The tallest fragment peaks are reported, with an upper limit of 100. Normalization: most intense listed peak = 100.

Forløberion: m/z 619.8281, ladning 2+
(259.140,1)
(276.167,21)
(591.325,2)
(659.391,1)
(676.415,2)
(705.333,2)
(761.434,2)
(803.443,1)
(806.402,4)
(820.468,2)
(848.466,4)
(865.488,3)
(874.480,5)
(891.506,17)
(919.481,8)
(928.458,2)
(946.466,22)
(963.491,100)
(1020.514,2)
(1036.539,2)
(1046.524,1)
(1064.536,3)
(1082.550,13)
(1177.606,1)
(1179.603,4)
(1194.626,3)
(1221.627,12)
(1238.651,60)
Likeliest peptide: RYLTGIGSDTR
Posterior probability: 0.99
Modified residues: none | Formula: C52H87N17O18 | Mass error: +0.1 ppm | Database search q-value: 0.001 | Source protein: Exostosin-1 (EXT1, Q16394) | Position in protein: 270-280 | Species: Homo sapiens
Peak annotations: {"963.491": "b9+", "1238.651": "precursor+", "946.466": "b9-NH3+", "276.167": "y2+", "1082.550": "y10+", "919.481": "y9+", "806.402": "y8+", "848.466": "b8+", "1064.536": "b10+", "761.434": "b7+", "591.325": "b5+", "820.468": "a8+", "1036.539": "a10+", "1046.524": "b10-H2O+", "259.140": "y2-NH3+"}

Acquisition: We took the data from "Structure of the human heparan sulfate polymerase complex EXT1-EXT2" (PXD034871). Source organism: Homo sapiens. Purified EXT1-EXT2 complex separated by SDS-PAGE, in-gel trypsin digestion; nanoLC (Reprosil C18, 50 min gradient) coupled to Q Exactive Plus, data-dependent top-10 HCD, positive mode. Sample conditions: strain: FreeStyle 293-F; material: purified recombinant protein complex (EXT1-EXT2); genotype: co-expression of N-terminally truncated EXT1 and EXT2 (His-tagged, secreted); extract: in-gel trypsin digest. Protease used: trypsin.